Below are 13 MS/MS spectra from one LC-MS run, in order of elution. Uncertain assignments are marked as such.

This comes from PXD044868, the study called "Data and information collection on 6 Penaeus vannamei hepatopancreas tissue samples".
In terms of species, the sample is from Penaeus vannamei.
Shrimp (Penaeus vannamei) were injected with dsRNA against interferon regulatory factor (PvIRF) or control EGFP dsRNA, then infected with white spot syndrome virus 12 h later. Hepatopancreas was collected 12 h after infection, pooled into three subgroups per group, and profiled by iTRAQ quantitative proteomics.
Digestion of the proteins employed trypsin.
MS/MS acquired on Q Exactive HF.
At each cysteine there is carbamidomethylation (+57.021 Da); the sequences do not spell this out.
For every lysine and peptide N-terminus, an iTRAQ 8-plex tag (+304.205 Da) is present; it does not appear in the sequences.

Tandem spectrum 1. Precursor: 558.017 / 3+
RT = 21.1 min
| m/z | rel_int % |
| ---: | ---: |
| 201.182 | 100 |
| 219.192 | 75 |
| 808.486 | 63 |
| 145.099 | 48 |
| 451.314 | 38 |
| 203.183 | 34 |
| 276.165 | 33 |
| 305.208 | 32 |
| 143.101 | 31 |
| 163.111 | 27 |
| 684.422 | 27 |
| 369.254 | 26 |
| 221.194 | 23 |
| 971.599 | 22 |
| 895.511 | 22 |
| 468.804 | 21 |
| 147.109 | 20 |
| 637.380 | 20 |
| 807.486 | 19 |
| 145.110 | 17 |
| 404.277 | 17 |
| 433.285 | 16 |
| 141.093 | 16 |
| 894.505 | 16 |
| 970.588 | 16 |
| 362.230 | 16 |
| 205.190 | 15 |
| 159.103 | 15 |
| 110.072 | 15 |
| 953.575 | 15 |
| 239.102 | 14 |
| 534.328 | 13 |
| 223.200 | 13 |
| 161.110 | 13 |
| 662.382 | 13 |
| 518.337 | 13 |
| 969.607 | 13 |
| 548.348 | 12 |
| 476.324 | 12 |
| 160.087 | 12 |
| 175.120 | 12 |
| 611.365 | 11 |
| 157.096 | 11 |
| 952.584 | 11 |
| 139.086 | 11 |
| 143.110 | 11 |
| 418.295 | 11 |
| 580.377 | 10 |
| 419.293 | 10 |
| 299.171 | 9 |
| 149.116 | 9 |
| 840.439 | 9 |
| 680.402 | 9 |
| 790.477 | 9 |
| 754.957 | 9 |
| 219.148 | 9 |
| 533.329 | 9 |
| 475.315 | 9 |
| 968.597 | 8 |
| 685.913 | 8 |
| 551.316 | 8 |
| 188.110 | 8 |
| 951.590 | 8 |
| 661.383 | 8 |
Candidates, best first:
  KQAVADK	tentative
Peaks accounted for: y1 = 451.31, tag ion = 305.21, b1^2+ = 369.25, b3^2+ = 468.80, y3 = 637.38, y5 = 807.49, b2^2+ = 433.29, b4^2+ = 518.34, b6^2+ = 611.37

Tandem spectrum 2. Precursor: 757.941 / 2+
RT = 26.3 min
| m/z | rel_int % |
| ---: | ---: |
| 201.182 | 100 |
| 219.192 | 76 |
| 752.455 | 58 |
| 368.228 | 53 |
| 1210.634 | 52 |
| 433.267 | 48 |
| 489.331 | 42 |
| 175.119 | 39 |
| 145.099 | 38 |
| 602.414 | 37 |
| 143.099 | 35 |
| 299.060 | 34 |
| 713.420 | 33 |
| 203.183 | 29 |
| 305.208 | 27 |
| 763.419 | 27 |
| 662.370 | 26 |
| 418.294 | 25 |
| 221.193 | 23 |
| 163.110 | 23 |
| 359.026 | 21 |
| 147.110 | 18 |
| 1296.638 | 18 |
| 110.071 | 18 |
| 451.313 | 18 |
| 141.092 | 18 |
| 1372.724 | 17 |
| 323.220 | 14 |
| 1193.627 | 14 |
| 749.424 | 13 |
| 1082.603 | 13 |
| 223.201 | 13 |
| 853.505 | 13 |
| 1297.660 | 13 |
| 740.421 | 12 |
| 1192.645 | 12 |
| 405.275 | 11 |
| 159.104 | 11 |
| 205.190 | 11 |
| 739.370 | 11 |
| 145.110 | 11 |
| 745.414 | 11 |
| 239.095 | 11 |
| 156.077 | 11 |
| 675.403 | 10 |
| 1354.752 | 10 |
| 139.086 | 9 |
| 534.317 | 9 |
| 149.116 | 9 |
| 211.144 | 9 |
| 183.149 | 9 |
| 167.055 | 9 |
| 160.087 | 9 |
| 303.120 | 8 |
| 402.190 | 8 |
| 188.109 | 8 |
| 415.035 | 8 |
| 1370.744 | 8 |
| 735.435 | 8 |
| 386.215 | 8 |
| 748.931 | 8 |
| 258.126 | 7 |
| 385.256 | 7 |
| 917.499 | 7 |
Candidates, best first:
  QTQTPGKF	firm
Modified residues: only the fixed ones
Theoretical neutral mass: 1513.8714 Da
Specificity: one end was not made by the enzyme
Order not shown by the fragments: P5-G6
Peaks accounted for: y4 = 752.46, b1 = 433.27, tag ion = 305.21, b4 = 763.42, b3 = 662.37, parent-NH3^2+ = 749.42, y7 = 1082.60, y5 = 853.51, a1 = 405.28, b4-H2O = 745.41, b7^2+ = 675.40, b2 = 534.32, y4-NH3 = 735.44, parent-H2O^2+ = 748.93, b6 = 917.50

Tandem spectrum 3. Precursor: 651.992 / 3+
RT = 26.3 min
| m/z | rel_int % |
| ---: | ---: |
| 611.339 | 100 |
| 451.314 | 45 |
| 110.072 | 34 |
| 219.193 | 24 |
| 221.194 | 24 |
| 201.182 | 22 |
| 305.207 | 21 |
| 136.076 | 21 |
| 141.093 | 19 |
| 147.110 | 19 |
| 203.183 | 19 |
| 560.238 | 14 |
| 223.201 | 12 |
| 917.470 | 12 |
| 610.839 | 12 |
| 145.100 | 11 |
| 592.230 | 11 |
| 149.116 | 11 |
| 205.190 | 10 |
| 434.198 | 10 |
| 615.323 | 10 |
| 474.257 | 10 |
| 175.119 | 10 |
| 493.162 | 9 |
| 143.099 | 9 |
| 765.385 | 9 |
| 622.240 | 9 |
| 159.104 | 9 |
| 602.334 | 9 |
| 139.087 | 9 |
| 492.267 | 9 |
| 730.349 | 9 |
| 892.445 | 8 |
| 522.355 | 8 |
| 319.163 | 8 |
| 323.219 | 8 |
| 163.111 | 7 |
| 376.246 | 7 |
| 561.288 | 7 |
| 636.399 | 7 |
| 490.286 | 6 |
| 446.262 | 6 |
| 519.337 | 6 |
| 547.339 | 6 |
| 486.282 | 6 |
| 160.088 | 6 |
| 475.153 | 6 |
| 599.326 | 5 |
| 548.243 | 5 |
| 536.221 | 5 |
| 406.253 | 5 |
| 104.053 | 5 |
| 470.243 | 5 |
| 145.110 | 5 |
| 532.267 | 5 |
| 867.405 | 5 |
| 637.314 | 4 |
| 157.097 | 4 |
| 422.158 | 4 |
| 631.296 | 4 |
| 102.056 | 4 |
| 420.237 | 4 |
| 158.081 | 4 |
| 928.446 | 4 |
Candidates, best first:
  ANM[Oxidation]AGYEEMNAK at M+1	fair
Peaks accounted for: y1 = 451.31, imm(Y) = 136.08, b5 = 765.39, y2 = 522.36, b1 = 376.25, y3 = 636.40, b2 = 490.29, imm(M) = 104.05, imm(E) = 102.06, b6 = 928.45

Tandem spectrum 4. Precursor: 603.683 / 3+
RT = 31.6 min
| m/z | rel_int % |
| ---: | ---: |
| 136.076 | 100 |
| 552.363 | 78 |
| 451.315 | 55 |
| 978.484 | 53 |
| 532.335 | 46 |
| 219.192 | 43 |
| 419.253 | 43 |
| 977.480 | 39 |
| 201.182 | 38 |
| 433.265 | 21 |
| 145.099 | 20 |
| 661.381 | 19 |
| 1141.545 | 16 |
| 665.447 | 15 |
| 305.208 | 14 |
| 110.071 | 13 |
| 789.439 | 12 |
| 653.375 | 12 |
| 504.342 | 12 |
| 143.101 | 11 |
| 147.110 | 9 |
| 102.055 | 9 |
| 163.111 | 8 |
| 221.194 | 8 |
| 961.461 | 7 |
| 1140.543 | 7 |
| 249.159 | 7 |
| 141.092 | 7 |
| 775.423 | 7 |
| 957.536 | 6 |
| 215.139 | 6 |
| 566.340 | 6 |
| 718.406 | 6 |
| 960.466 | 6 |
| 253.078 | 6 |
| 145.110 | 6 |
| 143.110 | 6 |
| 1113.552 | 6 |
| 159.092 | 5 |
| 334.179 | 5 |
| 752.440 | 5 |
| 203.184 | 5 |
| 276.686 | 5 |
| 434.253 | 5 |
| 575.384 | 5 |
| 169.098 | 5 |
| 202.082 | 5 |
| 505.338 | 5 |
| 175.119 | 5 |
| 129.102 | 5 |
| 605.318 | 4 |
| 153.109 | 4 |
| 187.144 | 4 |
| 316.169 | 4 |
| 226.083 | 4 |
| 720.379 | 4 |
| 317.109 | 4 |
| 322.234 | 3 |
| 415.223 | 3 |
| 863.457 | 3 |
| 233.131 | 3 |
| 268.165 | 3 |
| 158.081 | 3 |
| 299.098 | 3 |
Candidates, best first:
  QDGIAPAVVSDK at M+1	good
Modified residues: only the fixed ones
Theoretical neutral mass: 1807.0301 Da
Order not shown by the fragments: D2-G3, P6-A7
Peaks accounted for: y1 = 451.32, b1 = 433.27, b5 = 789.44, y3 = 653.38, b7 = 957.54, y2 = 566.34, b4 = 718.41, y4 = 752.44, b3 = 605.32

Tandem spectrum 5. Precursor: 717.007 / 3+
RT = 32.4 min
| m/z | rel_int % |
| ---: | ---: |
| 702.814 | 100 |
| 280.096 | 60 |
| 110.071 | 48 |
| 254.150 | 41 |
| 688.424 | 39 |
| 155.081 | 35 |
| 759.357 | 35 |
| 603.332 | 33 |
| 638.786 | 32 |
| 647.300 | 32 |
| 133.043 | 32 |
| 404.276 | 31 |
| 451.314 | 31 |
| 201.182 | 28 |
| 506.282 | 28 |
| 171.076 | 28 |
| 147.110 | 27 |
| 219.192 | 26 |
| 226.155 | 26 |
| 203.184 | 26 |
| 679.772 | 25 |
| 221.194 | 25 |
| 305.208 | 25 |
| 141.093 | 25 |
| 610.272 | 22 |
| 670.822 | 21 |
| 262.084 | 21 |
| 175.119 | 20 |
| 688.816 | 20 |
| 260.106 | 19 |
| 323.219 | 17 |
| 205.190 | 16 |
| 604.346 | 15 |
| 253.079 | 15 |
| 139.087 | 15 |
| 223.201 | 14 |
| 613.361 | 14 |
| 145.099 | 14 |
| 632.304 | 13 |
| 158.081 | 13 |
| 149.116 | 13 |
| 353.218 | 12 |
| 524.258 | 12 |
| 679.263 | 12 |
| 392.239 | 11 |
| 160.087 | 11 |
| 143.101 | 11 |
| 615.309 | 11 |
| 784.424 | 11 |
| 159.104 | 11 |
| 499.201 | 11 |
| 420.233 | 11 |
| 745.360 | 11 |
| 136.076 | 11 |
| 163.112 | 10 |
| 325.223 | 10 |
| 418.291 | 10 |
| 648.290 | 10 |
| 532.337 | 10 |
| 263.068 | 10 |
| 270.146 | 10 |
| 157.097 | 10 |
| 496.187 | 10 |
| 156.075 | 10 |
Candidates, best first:
  VQHDM[Oxidation]CQGQLPGVVCT	firm
Modified residues: oxidation on M5
Theoretical neutral mass: 2148.0069 Da
Specificity: one end was not made by the enzyme
Order not shown by the fragments: H3-D4, M5-Q7, P11-V14, C15-T16
Peaks accounted for: b9^2+ = 702.81, y2 = 280.10, imm(H) = 110.07, internal-PGV = 254.15, b10^2+ = 759.36, b8^2+ = 638.79, imm(C(cam)) = 133.04, b1 = 404.28, b7^2+ = 610.27, y2-H2O = 262.08, y6 = 632.30, internal-PGVV = 353.22, b4 = 784.42, b2 = 532.34

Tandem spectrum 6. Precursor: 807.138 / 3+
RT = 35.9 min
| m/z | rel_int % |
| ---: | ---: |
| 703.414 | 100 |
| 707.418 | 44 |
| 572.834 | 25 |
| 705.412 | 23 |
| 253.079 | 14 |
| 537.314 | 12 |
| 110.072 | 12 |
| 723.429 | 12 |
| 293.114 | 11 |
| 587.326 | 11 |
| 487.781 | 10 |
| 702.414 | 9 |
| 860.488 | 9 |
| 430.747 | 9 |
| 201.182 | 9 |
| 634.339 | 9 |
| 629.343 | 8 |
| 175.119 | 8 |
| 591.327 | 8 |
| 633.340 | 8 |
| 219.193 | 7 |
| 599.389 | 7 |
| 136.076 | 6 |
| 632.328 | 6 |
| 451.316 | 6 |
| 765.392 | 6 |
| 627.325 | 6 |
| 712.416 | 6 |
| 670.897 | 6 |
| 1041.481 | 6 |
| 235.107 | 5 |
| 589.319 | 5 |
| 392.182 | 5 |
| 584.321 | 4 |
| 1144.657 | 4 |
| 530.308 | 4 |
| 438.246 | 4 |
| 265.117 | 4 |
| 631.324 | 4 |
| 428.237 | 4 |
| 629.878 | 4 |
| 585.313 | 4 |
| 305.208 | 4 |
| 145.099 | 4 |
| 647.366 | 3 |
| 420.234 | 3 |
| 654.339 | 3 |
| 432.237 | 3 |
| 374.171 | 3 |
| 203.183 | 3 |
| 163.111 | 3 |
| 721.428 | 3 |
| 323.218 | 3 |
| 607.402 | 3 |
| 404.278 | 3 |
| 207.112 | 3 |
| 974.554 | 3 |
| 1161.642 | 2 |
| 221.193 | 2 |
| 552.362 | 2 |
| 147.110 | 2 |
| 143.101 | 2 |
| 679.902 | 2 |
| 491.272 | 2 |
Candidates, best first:
  RGDLEVVAITTVHGNTK at M+1	firm
Modified residues: only the fixed ones
Theoretical neutral mass: 2417.3852 Da
Order not shown by the fragments: R1-E5, T11-V12, G14-N15
Peaks accounted for: b8^2+ = 572.83, y4-H2O = 705.41, b7^2+ = 537.31, imm(H) = 110.07, y4 = 723.43, b6^2+ = 487.78, y5 = 860.49, y5^2+ = 430.75, y1 = 451.32, b10-H2O^2+ = 670.90, b8 = 1144.66, b5^2+ = 438.25, b6 = 974.55, y8 = 1161.64, y2 = 552.36, b10^2+ = 679.90

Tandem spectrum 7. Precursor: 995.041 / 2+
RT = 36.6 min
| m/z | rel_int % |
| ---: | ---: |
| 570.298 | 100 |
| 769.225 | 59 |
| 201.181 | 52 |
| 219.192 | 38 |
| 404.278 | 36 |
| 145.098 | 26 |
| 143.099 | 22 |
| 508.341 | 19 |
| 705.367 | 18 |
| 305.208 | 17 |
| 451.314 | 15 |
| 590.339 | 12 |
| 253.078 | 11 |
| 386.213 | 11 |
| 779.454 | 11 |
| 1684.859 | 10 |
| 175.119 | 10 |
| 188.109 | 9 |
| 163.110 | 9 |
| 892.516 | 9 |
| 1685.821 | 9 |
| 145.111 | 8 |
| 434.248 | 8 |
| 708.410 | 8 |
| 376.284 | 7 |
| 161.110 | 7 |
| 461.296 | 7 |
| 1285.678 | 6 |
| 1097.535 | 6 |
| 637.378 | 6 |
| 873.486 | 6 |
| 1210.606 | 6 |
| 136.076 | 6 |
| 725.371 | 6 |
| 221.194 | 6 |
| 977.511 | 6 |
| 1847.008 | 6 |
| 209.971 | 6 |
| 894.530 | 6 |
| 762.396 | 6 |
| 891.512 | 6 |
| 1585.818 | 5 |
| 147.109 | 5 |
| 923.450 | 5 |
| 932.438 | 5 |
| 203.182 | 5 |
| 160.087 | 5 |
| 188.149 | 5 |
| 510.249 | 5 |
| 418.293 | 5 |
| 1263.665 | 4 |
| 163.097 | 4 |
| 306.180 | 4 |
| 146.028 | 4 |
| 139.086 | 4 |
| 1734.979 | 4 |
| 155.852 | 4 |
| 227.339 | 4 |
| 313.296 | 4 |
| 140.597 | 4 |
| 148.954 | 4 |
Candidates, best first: no reliable match

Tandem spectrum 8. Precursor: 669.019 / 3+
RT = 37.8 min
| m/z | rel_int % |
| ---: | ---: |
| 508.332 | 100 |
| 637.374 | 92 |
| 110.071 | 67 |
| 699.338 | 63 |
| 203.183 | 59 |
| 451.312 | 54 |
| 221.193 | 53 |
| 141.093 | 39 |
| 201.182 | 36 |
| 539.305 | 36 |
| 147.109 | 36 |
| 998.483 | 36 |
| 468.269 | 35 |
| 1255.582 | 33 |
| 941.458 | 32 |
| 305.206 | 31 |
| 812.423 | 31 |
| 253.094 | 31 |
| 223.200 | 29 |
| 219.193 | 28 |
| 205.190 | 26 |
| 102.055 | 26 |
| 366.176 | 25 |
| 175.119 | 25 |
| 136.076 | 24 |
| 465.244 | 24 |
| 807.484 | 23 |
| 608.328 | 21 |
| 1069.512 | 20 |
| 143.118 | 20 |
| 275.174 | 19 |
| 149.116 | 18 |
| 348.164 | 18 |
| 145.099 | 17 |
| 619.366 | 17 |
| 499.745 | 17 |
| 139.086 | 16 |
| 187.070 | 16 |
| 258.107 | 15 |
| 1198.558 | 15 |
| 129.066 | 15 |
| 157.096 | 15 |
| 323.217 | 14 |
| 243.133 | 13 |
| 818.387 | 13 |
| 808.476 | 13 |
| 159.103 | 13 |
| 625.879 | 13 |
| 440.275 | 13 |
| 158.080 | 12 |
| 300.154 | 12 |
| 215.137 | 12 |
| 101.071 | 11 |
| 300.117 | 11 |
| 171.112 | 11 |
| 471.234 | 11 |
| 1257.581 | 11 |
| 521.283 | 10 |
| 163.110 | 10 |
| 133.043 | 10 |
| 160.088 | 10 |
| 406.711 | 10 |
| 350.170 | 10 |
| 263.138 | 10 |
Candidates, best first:
  YACIEGAEGIEGK	firm
Modified residues: only the fixed ones
Theoretical neutral mass: 2004.0448 Da
Specificity: one end was not made by the enzyme
Order not shown by the fragments: none
Peaks accounted for: y2 = 508.33, y3 = 637.37, b3 = 699.34, y1 = 451.31, b2 = 539.31, b6 = 998.48, b1 = 468.27, b9 = 1255.58, b5 = 941.46, tag ion = 305.21, b4 = 812.42, imm(E) = 102.06, imm(Y) = 136.08, y5 = 807.48, b7 = 1069.51, y3-H2O = 619.37, internal-EGA = 258.11, b8 = 1198.56, a1 = 440.28, internal-IEG = 300.15, imm(C(cam)) = 133.04

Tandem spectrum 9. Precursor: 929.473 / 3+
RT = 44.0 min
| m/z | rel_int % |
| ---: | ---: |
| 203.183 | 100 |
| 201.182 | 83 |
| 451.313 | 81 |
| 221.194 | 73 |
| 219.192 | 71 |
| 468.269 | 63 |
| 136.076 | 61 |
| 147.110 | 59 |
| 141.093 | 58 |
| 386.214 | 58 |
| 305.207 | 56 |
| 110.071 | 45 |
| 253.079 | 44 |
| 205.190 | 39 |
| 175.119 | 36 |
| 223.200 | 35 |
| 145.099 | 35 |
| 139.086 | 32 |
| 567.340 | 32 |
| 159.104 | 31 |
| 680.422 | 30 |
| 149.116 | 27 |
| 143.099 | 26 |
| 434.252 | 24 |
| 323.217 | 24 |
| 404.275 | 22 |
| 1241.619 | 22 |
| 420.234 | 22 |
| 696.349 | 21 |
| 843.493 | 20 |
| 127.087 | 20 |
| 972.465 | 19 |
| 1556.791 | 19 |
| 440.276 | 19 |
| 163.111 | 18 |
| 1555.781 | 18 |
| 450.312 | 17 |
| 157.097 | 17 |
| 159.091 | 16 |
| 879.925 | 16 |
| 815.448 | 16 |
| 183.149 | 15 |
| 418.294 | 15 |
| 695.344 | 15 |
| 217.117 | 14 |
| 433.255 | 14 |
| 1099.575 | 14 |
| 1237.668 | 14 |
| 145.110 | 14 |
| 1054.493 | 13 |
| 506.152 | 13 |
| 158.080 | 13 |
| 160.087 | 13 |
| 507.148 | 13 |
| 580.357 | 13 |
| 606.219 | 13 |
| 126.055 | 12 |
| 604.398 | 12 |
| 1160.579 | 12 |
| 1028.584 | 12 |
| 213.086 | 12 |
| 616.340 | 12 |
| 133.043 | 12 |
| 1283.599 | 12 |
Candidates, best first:
  YVLYPTSEDRDDWVYEK	fair
Peaks accounted for: y1 = 451.31, b1 = 468.27, imm(Y) = 136.08, b2 = 567.34, b3 = 680.42, b4 = 843.49, y13^2+ = 972.47, a1 = 440.28, imm(W) = 159.09, b12^2+ = 879.93, y2 = 580.36, y5 = 1028.58

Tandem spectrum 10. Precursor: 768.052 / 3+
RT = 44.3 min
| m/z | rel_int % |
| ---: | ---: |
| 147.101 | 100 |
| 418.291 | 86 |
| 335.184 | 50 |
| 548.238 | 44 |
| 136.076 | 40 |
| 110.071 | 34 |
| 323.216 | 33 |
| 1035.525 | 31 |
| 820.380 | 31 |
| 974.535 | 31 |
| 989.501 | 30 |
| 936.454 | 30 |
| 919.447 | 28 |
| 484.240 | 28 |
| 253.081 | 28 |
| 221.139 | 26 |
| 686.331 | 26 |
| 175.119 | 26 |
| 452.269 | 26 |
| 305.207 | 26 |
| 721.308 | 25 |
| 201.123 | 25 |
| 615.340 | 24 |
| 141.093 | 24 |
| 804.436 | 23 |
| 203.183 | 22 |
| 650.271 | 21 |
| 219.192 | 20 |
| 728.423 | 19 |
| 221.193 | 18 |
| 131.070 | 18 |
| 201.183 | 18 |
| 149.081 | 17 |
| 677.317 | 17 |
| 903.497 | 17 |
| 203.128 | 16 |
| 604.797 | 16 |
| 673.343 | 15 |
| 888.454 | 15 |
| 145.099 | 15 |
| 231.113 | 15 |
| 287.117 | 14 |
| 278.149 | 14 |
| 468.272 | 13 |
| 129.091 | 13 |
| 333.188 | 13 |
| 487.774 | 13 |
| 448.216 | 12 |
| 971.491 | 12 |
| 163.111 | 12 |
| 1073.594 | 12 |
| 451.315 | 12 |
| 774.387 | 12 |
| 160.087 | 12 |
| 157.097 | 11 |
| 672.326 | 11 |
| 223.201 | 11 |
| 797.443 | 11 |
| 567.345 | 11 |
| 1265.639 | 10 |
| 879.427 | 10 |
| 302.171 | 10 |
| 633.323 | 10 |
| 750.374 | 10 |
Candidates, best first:
  TTQEDGVFTVVVASDDASR at M+1	firm
Modified residues: only the fixed ones
Theoretical neutral mass: 2300.1439 Da
Order not shown by the fragments: T1-D5, F8-V10, S14-D15, A17-S18
Peaks accounted for: b7 = 1035.53, y8 = 820.38, b6 = 936.45, y9 = 919.45, y1 = 175.12, y7 = 721.31, y6 = 650.27, y3 = 333.19, y4 = 448.22, b9-H2O = 1265.64, b5 = 879.43

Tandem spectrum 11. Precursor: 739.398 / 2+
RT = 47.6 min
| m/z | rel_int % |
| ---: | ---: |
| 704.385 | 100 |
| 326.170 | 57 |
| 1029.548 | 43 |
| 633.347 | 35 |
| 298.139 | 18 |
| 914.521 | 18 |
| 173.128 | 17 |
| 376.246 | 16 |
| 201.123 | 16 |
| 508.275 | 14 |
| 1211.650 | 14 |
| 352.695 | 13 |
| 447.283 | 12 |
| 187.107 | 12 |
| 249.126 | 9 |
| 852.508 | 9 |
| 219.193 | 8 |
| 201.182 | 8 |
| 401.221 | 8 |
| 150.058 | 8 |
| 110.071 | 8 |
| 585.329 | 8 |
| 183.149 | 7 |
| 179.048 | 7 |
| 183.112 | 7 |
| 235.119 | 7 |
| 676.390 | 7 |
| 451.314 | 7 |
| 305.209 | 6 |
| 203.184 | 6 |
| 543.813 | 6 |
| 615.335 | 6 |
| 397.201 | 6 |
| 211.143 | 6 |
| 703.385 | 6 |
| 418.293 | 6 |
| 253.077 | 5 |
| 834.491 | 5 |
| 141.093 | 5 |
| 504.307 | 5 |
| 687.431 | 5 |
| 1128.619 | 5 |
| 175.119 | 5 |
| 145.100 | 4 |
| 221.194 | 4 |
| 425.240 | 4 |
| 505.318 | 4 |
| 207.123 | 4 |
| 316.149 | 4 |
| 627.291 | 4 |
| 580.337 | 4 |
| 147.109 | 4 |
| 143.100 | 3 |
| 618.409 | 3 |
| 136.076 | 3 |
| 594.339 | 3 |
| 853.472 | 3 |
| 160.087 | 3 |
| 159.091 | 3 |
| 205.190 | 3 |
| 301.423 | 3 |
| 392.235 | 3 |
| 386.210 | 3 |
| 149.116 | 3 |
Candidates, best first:
  AAGEAPLDVTVM	firm
Modified residues: only the fixed ones
Theoretical neutral mass: 1476.7801 Da
Specificity: one end was not made by the enzyme
Order not shown by the fragments: P6-L7
Peaks accounted for: b5 = 704.39, internal-PLD = 326.17, b8 = 1029.55, b4 = 633.35, internal-EAP = 298.14, b7 = 914.52, internal-VT-CO = 173.13, b1 = 376.25, internal-VT = 201.12, b10-H2O = 1211.65, b2 = 447.28, y2 = 249.13, y1 = 150.06, internal-PL-CO = 183.15, internal-VT-H2O = 183.11, a5 = 676.39, tag ion = 305.21, b4-H2O = 615.34, internal-PL = 211.14, b3 = 504.31, b9 = 1128.62, internal-PLDV = 425.24, internal-DVT = 316.15

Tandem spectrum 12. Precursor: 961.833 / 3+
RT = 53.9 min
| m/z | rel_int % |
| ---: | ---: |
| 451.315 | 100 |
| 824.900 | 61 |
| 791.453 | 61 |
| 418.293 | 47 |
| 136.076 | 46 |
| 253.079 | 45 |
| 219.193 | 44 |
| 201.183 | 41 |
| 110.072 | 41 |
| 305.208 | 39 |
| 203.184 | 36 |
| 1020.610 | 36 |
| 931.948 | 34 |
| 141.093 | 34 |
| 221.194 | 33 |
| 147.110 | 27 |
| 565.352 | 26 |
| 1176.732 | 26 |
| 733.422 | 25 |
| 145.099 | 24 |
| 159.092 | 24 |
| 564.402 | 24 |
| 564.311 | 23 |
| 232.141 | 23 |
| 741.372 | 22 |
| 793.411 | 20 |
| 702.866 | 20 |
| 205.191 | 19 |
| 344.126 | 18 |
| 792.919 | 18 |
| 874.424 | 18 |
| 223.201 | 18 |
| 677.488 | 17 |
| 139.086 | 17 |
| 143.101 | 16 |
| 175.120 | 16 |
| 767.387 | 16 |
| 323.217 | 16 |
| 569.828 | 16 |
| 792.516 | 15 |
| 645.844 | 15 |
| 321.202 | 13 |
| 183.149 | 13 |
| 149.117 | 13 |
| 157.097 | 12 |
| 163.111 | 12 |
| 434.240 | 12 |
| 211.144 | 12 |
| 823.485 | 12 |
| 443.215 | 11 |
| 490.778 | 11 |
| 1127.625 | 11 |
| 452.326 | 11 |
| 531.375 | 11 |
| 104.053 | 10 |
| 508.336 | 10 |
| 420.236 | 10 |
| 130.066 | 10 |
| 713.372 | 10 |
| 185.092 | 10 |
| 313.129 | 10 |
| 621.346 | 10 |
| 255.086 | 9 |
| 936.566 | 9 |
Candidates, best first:
  NRYELFYNEDVDPMDLLK at M+1	firm
Modified residues: only the fixed ones
Theoretical neutral mass: 2881.4782 Da
Order not shown by the fragments: N1-E4, V11-D12, P13-M14
Peaks accounted for: y1 = 451.32, b10^2+ = 824.90, imm(Y) = 136.08, y6 = 1020.61, b12^2+ = 931.95, y2 = 564.40, b6^2+ = 564.31, b8^2+ = 702.87, internal-DPM = 344.13, y3 = 677.49, b9^2+ = 767.39, y4 = 792.52, b7^2+ = 645.84, b4^2+ = 434.24, b5^2+ = 490.78, b6 = 1127.63, imm(M) = 104.05

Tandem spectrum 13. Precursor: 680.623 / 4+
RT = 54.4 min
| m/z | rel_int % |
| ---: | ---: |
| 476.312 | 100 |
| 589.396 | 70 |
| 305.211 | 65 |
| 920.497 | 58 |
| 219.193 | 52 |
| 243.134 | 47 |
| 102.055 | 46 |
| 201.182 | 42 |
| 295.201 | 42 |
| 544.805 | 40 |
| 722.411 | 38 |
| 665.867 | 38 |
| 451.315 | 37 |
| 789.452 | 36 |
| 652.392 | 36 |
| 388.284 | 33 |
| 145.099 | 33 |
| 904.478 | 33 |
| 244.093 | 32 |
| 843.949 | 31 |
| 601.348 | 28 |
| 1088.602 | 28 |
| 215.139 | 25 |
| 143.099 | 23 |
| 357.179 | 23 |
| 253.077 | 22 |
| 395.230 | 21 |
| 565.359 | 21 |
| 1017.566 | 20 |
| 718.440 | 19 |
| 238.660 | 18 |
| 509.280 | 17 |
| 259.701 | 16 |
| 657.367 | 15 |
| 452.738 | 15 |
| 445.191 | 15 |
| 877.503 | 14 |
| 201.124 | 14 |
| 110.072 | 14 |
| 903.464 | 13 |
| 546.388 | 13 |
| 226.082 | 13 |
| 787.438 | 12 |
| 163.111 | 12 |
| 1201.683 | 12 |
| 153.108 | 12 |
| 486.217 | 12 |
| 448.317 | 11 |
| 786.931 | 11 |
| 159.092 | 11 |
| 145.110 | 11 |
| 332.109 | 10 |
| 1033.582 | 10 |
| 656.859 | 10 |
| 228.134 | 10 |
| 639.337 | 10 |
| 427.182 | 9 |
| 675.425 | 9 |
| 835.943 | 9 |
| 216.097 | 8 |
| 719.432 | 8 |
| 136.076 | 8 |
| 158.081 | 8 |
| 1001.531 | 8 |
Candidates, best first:
  ASVGEVGRNTLELSRQVAGLDSR at M+1	tentative
  ASVGEVGRN[Deamidated]TLELSRQVAGLDSR	speculative
Peaks accounted for (best match): imm(E) = 102.06, y10^2+ = 544.81, y13^2+ = 722.41, y12^2+ = 665.87, y11^2+ = 601.35, y10 = 1088.60, y12-NH3^2+ = 657.37, y11 = 1201.68, y12-H2O^2+ = 656.86